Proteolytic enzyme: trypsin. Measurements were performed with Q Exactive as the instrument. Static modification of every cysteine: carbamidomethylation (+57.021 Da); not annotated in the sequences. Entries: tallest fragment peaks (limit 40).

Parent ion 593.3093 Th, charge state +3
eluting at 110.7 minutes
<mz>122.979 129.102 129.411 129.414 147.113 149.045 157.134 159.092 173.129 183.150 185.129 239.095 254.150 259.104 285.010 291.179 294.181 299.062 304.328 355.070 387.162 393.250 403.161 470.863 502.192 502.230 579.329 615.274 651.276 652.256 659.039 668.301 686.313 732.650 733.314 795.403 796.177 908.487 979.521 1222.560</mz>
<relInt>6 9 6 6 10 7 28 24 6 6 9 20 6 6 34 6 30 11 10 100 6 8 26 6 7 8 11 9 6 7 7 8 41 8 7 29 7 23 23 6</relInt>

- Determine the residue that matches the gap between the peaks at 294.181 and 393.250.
  The interval measures 99.069 and matches valine (V), residue mass 99.068.

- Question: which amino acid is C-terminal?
  Lysine, i.e. K.

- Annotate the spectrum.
  m/z 147.11: y1
m/z 294.18: y2
m/z 393.25: y3
m/z 579.33: y4
m/z 795.40: y6
m/z 908.49: y7
m/z 979.52: y8
m/z 259.10: b3
m/z 387.16: b4
m/z 502.19: b5
m/z 615.27: b6
m/z 686.31: b7
m/z 129.10: y1-18
m/z 668.30: b7-18
m/z 403.16: internal SEW
m/z 502.23: internal SEWV
m/z 159.09: immonium W

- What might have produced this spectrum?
  SGNQDLAIALSEWVFK
P(correct): 99%

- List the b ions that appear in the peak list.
  b3, b4, b5, b6 and b7.